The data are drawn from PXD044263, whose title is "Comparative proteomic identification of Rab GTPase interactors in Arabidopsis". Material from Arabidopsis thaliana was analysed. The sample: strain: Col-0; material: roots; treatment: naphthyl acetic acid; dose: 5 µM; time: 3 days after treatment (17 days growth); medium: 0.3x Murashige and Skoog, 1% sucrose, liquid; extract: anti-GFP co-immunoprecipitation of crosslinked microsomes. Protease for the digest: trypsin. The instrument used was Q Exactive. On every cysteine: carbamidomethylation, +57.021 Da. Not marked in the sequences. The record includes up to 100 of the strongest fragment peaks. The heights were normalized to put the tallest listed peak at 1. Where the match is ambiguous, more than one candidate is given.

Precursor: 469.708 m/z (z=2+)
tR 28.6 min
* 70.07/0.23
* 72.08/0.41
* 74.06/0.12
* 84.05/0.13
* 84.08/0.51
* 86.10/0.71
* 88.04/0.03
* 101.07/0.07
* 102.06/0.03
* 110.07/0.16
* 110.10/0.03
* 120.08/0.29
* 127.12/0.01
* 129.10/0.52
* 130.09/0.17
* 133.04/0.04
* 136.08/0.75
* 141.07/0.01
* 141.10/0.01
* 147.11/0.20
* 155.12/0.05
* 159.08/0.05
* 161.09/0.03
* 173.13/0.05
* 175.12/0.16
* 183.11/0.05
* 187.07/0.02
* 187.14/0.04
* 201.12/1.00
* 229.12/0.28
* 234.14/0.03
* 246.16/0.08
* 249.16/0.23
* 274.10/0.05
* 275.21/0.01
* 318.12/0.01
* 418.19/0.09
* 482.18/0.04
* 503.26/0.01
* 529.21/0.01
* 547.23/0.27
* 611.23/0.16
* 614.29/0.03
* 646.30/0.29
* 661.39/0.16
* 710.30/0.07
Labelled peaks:
m/z 201.12: a(2)
m/z 86.10: immonium L/I
m/z 72.08: immonium V
m/z 646.30: y(5)-64
m/z 229.12: b(2)
m/z 547.23: y(4)-64
m/z 611.23: y(4)
m/z 175.12: y(1)
m/z 84.05: immonium E-18
m/z 418.19: y(3)-64
m/z 710.30: y(5)
m/z 482.18: y(3)
m/z 133.04: immonium C(cam)
m/z 88.04: a(1)
m/z 102.06: immonium E
m/z 318.12: y(2)-17
Peptide call: DLVEM[Oxidation]CR (0.99)
Modifications: oxidation on M5
Formula: C36H63N11O14S2